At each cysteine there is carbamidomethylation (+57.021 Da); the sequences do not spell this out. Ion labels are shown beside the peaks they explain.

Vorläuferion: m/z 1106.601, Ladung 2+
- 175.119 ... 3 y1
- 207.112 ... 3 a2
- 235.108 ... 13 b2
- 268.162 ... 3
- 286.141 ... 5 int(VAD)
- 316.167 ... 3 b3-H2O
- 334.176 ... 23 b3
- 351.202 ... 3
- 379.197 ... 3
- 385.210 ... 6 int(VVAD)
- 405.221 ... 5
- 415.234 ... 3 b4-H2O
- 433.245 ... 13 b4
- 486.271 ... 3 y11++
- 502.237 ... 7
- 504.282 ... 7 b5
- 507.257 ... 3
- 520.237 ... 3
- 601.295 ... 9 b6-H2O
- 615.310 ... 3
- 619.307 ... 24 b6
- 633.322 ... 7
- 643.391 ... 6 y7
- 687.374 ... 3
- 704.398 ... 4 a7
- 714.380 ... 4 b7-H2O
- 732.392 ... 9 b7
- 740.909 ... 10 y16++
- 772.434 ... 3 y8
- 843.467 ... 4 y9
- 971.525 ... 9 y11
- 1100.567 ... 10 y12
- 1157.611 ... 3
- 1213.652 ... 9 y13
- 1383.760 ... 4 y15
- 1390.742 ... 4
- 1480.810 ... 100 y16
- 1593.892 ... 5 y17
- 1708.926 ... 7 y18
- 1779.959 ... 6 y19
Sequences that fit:
* SFVVADIPGLIEGAAEGAGLGIR (confidence 99%)
Mods: none; Calculated mass: 2211.1899 Da; Explained intensity: 87%; Backbone bonds with an ion: 14 of 22; Protein: GTPase Obg (obg, Q8X9K7); Species: Escherichia coli; Precursor neutral mass: 2211.187 Da; Residues the ladder does not order: S1-F2, G9-L10, G13-A14, G17-I22

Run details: The sample is from Escherichia coli. Sample conditions: material: cells; extract: insoluble protein aggregates (detergent-washed pellet). Digestion was done with trypsin. Data acquired on Q Exactive HF.